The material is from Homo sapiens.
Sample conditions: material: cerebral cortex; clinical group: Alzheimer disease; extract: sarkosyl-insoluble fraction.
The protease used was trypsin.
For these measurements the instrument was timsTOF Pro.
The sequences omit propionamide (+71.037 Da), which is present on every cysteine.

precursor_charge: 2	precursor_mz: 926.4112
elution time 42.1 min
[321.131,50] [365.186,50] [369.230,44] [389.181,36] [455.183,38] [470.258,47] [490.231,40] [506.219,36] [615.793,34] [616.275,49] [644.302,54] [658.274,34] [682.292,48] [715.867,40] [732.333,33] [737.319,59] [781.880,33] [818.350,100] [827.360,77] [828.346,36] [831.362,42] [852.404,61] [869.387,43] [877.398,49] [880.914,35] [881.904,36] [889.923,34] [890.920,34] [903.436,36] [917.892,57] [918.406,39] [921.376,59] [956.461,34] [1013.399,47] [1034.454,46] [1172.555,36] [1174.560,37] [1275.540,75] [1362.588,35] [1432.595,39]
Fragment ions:
m/z 470.26: y4
m/z 644.30: y5
m/z 818.35: y6
m/z 1362.59: y11
m/z 827.36: y13++
m/z 490.23: b4
m/z 921.38: b8
m/z 1034.45: b9
m/z 737.32: y12-NH3++
m/z 917.89: precursor-NH3++
m/z 389.18: int PYQ
Plausible peptides:
  TPYQGCEALCCPEPK | 0.90
Mods: only the fixed ones; Theoretical neutral mass: 1850.8001 Da; Mass error: +4.2 ppm; Share of listed intensity explained: 34%; Backbone bonds with an ion: 6 of 14; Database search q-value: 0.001; Source protein: C4b-binding protein alpha chain (C4BPA, P04003); Protein positions: 355-369; Species: Homo sapiens; Cleavage: one end was not made by the enzyme; Residues whose order the peaks leave open: T1-P2, Y3-Q4, G5-A8, P12-K15